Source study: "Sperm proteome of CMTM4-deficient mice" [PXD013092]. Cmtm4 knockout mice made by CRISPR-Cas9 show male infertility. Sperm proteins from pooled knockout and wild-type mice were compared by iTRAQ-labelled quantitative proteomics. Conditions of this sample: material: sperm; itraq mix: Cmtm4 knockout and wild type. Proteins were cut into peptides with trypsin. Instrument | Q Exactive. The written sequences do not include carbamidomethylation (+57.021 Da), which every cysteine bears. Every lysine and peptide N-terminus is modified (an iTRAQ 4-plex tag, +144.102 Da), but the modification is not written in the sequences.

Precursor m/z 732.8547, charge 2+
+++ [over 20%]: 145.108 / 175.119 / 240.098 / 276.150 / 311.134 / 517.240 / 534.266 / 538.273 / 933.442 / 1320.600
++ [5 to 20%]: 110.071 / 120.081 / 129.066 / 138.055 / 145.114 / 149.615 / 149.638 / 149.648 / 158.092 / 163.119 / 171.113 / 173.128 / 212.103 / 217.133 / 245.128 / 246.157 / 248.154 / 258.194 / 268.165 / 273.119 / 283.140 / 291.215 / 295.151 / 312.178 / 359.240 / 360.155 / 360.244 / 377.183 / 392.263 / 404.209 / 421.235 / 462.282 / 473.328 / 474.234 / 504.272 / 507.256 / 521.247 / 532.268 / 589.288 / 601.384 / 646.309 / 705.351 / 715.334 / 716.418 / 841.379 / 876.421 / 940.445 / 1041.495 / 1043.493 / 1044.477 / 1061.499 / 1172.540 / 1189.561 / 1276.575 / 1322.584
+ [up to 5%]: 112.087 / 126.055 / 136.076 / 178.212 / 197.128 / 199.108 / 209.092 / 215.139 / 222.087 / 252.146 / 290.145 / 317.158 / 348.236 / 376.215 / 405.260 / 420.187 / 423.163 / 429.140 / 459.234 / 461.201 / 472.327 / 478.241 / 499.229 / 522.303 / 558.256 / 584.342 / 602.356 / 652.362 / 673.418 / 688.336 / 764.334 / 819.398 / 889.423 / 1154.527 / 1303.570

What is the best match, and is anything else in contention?
MQQGGSPTPFDR, probability 99%

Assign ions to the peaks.
y1 = 175.12 | tag ion = 145.11 | y9 = 933.44 | y4-NH3 = 517.24 | b1 = 276.15 | y4 = 534.27 | y11 = 1189.56 | a1 = 248.15 | b2 = 404.21 | b6-H2O = 715.33 | internal-PFD = 360.16 | b5 = 646.31 | y10 = 1061.50 | y11-NH3 = 1172.54 | y10-NH3 = 1044.48 | y1-NH3 = 158.09 | y8 = 876.42 | b3 = 532.27 | b4 = 589.29 | Imm-F = 120.08 | a3 = 504.27 | y2-NH3 = 273.12 | y10-H2O = 1043.49 | a2 = 376.22 | y3-NH3 = 420.19 | internal-PTPFD = 558.26 | y7 = 819.40 | y2 = 290.15 | Imm-R-NH3 = 112.09 | internal-TPFD = 461.20

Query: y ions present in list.
y1, y2, y4, y7, y8, y9, y10 and y11.

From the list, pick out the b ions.
b1, b2, b3, b4 and b5.

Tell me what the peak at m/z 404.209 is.
m/z 404.209, ion b2, the first 2 residues (MQ), charge 1+.

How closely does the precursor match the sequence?
Referenced to the computed m/z of 732.8547, the error is 0.0 ppm.